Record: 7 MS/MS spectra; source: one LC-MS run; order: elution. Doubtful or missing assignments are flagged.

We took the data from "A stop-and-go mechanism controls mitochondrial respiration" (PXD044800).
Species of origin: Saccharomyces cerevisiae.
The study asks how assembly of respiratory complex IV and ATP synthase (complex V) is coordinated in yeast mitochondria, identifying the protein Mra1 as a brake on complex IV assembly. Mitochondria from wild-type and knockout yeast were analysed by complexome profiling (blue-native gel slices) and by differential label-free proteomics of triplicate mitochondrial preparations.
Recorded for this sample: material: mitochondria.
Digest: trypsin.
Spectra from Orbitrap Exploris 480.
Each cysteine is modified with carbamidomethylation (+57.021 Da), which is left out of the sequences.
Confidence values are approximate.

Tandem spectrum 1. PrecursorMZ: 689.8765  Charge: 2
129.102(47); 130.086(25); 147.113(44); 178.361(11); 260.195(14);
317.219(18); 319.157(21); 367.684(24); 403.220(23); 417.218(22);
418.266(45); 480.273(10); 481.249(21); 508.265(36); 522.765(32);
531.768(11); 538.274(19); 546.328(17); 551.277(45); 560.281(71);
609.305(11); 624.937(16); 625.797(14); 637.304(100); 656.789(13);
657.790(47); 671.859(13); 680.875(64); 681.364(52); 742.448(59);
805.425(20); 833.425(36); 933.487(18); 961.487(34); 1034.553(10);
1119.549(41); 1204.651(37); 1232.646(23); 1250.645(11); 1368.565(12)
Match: (+27.99)-RSVHEPVQTGLK
Probability correct: 50%
Runners-up: RS(+27.99)VHEPVQTGLK, probability 20%; none of these, probability 30%
Same sequence; the site is what is uncertain.
Peak annotations, assuming the first: 129.102 (y1-H2O), 130.086 (y1-NH3), 147.113 (y1), 260.195 (y2), 317.219 (y3), 367.684 (b6++), 417.218 (b7++), 418.266 (y4), 481.249 (b8++), 508.265 (b4), 522.765 (b9-H2O++), 531.768 (b9++), 546.328 (y5), 551.277 (b10-H2O++), 560.281 (b10++), 637.304 (b5), 680.875 (precursor-H2O++), 681.364 (precursor-NH3++), 742.448 (y7), 833.425 (b7), 933.487 (a8), 961.487 (b8), 1119.549 (b10), 1204.651 (a11), 1232.646 (b11)

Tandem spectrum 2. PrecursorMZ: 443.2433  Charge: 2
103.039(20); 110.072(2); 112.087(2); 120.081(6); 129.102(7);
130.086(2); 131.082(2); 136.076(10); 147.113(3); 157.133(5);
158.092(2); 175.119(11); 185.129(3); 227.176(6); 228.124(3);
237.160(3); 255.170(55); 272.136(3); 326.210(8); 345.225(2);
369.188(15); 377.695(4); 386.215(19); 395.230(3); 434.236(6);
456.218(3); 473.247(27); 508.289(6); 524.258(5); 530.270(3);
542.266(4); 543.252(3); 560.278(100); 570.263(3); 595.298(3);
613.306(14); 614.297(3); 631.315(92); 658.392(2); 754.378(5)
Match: (+27.99)-ILASSPNR
Probability correct: 80%
Runners-up: none of these, probability 20%
Peak annotations: 112.087 (immonium R-NH3), 157.133 (int(LA-CO)), 158.092 (y1-NH3), 175.119 (y1), 185.129 (int(LA)), 227.176 (a2), 228.124 (y4-H2O++), 237.160 (b2-H2O), 255.170 (b2), 272.136 (y2-NH3), 326.210 (b3), 369.188 (y3-NH3), 386.215 (y3), 395.230 (b4-H2O), 434.236 (precursor-H2O++), 456.218 (y4-NH3), 473.247 (y4), 542.266 (y5-H2O), 543.252 (y5-NH3), 560.278 (y5), 613.306 (y6-H2O), 631.315 (y6)

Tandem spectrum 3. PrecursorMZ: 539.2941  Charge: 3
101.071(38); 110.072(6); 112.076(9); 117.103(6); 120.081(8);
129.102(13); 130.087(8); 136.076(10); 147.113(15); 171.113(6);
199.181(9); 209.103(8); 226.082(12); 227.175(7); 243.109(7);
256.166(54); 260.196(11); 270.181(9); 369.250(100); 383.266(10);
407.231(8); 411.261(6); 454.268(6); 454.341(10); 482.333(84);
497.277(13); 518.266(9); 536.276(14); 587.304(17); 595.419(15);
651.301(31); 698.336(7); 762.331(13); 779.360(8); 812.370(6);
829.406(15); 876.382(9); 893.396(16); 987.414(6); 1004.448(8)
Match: (+27.99)-VKLLIQNQDEM(+15.99)LK
Probability correct: 45%
Runners-up: (+27.99)-VKILIQNQDEM(+15.99)IK, probability 45%; none of these, probability 10%
These differ only by I and L, which have the same mass.
Peak annotations, assuming the first: 101.071 (immonium Q), 129.102 (y1-H2O), 130.087 (y1-NH3), 147.113 (y1), 199.181 (int(LL-CO)), 227.175 (int(LL)), 243.109 (int(QN)), 256.166 (b2), 260.196 (y2), 369.250 (b3), 407.231 (y3), 454.341 (a4), 482.333 (b4), 518.266 (y4-H2O), 536.276 (y4), 587.304 (y5-CH4SO), 595.419 (b5), 651.301 (y5), 762.331 (y6-NH3), 779.360 (y6), 829.406 (y7-CH4SO), 876.382 (y7-NH3), 893.396 (y7)

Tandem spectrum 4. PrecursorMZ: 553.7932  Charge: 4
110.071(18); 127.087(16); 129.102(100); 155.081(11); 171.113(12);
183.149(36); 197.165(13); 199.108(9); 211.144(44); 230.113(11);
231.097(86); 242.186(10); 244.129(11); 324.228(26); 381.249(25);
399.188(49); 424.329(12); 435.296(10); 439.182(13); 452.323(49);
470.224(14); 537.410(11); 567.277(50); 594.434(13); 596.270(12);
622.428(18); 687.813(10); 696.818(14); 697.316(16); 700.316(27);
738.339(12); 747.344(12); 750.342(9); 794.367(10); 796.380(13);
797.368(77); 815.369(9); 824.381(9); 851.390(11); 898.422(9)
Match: KIPLLGPTLEDHTPPEDKPN(+0.98)
Probability correct: 98%
Peak annotations: 110.071 (immonium H), 127.087 (int(GP-CO)), 155.081 (int(GP)), 171.113 (int(LG)), 183.149 (int(IP-CO)), 199.108 (int(PT)), 211.144 (int(IP)), 231.097 (y2), 242.186 (b2), 244.129 (int(DK)), 324.228 (int(IPL)), 381.249 (int(PLLG)), 399.188 (y7++), 424.329 (a4), 435.296 (b4-NH3), 439.182 (int(PPED)), 452.323 (b4), 470.224 (int(PEDK)), 567.277 (int(PPEDK)), 594.434 (a6), 622.428 (b6), 687.813 (y12-H2O++), 696.818 (y12++), 697.316 (y12++ isotope), 700.316 (y6), 738.339 (y13-H2O++), 747.344 (y13++), 797.368 (y7), 815.369 (y15-H2O++), 824.381 (y15++), 898.422 (y8)

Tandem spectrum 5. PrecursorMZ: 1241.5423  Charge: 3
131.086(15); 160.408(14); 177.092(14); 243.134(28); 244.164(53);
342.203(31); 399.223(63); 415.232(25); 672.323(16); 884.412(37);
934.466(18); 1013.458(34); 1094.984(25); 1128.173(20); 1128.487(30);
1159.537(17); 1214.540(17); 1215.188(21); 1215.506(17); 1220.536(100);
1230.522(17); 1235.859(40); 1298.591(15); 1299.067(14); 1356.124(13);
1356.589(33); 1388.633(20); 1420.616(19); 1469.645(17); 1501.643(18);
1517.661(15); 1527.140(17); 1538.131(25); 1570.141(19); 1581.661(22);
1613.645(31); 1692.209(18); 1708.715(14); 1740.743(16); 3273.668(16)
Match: (+27.99)-TLVGVSHTNEEVRNM(+15.99)AEEFEYDDEPDEQGNPK
Probability correct: 35%
Runners-up: none of these, probability 65%
Peak annotations: 243.134 (b2), 244.164 (y2), 342.203 (b3), 399.223 (b4), 415.232 (y4), 672.323 (y6), 884.412 (y8), 1013.458 (y9), 1128.487 (y10), 1235.859 (precursor-NH3+++), 1581.661 (b27-H2O++), 1740.743 (y30++)

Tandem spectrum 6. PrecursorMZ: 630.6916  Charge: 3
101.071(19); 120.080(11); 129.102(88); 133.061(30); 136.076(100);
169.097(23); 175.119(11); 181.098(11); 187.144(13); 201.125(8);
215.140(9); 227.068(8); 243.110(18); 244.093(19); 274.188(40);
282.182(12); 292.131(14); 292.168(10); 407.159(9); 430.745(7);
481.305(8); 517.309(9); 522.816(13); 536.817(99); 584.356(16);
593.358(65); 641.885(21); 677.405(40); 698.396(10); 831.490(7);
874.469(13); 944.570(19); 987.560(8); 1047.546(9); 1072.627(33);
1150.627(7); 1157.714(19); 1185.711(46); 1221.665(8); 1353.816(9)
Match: VLHRPEVLQLPAIYQN
Probability correct: 90%
Peak annotations: 101.071 (immonium Q), 133.061 (y1), 136.076 (immonium Y), 169.097 (int(PA)), 243.110 (y2-H2O), 244.093 (y2-NH3), 282.182 (int(LPA)), 292.131 (int(YQ)), 407.159 (y3-NH3), 536.817 (b9++), 584.356 (b10-H2O++), 593.358 (b10++), 641.885 (b11++), 677.405 (b12++), 831.490 (b7), 944.570 (b8), 1072.627 (b9), 1157.714 (a10), 1185.711 (b10)

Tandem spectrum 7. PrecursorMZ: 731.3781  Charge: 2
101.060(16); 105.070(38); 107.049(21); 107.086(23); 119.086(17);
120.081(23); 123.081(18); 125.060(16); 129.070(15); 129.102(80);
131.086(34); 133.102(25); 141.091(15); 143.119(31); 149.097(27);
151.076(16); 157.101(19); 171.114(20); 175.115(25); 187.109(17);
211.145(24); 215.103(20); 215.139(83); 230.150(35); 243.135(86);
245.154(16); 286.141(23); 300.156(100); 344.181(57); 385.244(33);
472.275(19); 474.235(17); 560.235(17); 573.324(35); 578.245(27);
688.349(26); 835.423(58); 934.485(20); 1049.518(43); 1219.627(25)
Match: LEGIDVFDTKPLD
Probability correct: 99%
Peak annotations: 120.081 (immonium F), 143.119 (int(GI-CO)), 171.114 (int(GI)), 187.109 (int(DV-CO)), 211.145 (int(PL)), 215.103 (int(DV)), 215.139 (a2), 230.150 (int(TK)), 243.135 (b2), 286.141 (int(GID)), 300.156 (b3), 344.181 (y3), 472.275 (y4), 573.324 (y5), 688.349 (y6), 835.423 (y7), 934.485 (y8), 1049.518 (y9), 1219.627 (y11)